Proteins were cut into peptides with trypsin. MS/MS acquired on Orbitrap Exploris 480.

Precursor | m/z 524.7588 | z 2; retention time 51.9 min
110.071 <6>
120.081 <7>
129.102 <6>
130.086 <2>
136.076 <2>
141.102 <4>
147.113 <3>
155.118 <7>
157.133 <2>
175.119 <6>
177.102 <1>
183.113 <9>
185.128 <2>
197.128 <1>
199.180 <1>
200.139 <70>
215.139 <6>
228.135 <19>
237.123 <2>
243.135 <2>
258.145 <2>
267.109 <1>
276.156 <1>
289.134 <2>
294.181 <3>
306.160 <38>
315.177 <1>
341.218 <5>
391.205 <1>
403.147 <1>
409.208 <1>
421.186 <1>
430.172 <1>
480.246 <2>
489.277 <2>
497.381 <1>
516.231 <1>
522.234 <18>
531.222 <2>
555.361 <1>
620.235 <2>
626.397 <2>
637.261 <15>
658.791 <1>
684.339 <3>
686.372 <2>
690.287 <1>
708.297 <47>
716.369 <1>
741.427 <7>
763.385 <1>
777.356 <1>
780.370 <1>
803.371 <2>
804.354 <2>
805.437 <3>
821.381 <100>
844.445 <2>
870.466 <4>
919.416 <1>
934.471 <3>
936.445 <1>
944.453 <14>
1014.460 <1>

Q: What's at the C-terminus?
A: Arginine, i.e. R.

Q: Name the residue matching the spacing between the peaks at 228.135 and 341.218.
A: The interval measures 113.083 and matches leucine or isoleucine (L/I), residue mass 113.084.

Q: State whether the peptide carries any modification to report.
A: None.

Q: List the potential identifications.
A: NILADTDMR (99%)

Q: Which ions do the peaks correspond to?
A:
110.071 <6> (unknown)
120.081 <7> (unknown)
129.102 <6> (unknown)
130.086 <2> (unknown)
136.076 <2> (unknown)
141.102 <4> (unknown)
147.113 <3> (unknown)
155.118 <7> (unknown)
157.133 <2> (int. LA-28)
175.119 <6> (y1)
177.102 <1> (unknown)
183.113 <9> (unknown)
185.128 <2> (int. LA)
197.128 <1> (unknown)
199.180 <1> (unknown)
200.139 <70> (a2)
215.139 <6> (unknown)
228.135 <19> (b2)
237.123 <2> (unknown)
243.135 <2> (unknown)
258.145 <2> (unknown)
267.109 <1> (unknown)
276.156 <1> (unknown)
289.134 <2> (y2-17)
294.181 <3> (unknown)
306.160 <38> (y2)
315.177 <1> (unknown)
341.218 <5> (b3)
391.205 <1> (unknown)
403.147 <1> (int. ADTD)
409.208 <1> (unknown)
421.186 <1> (y3)
430.172 <1> (unknown)
480.246 <2> (unknown)
489.277 <2> (unknown)
497.381 <1> (unknown)
516.231 <1> (unknown)
522.234 <18> (y4)
531.222 <2> (unknown)
555.361 <1> (unknown)
620.235 <2> (y5-17)
626.397 <2> (unknown)
637.261 <15> (y5)
658.791 <1> (unknown)
684.339 <3> (unknown)
686.372 <2> (unknown)
690.287 <1> (y6-18)
708.297 <47> (y6)
716.369 <1> (unknown)
741.427 <7> (unknown)
763.385 <1> (unknown)
777.356 <1> (unknown)
780.370 <1> (unknown)
803.371 <2> (y7-18)
804.354 <2> (y7-17)
805.437 <3> (unknown)
821.381 <100> (y7)
844.445 <2> (unknown)
870.466 <4> (unknown)
919.416 <1> (unknown)
934.471 <3> (y8)
936.445 <1> (unknown)
944.453 <14> (unknown)
1014.460 <1> (unknown)

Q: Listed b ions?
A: b2 and b3.

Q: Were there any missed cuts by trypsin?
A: None were missed.

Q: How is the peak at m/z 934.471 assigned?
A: Assignment for m/z 934.471: y8, i.e. the last 8 residues (ILADTDMR), charge 1+.

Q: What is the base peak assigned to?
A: Peak m/z 821.381 -> y7: the last 7 residues (LADTDMR), charge 1+.